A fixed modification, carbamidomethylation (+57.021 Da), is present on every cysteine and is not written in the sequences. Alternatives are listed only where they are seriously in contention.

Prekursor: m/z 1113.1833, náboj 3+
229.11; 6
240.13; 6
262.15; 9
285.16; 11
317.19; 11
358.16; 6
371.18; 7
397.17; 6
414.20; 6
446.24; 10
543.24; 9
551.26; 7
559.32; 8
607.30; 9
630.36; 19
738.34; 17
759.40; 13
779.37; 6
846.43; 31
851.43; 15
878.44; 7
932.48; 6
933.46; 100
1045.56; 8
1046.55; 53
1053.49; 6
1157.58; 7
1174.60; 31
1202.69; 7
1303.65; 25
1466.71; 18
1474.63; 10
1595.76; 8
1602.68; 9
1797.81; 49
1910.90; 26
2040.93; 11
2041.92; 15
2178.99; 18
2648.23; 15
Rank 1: ANVEEFPLCVHMISDEYEQLSSEALEAAR (prob. 0.99)
Elemental formula: C143H221N37O51S2
Calculated mass: 3336.5279 Da
Precursor mass error: +0.1 ppm
Cleavages seen: 20 of 28
Residues whose order the peaks leave open: A1-V3, P7-V10, S14-D15, A27-R29
What each peak is: {"285.16": "b3", "317.19": "y3", "358.16": "internal VEE", "371.18": "internal PLC", "397.17": "b4-NH3", "414.20": "b4", "446.24": "y4", "543.24": "b5", "559.32": "y5", "607.30": "internal PLCVH", "630.36": "y6", "738.34": "internal PLCVHM", "759.40": "y7", "846.43": "y8", "933.46": "y9", "1046.55": "y10", "1157.58": "y11-NH3", "1174.60": "y11", "1303.65": "y12", "1466.71": "y13", "1595.76": "y14", "1797.81": "y16", "1910.90": "y17", "2041.92": "y18", "2178.99": "y19", "2648.23": "y23"}

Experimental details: Sample species: Schistosoma mansoni. Experimental condition: material: esophageal fragment; time: adult, 45 days after mouse infection. The peptides result from digestion with trypsin.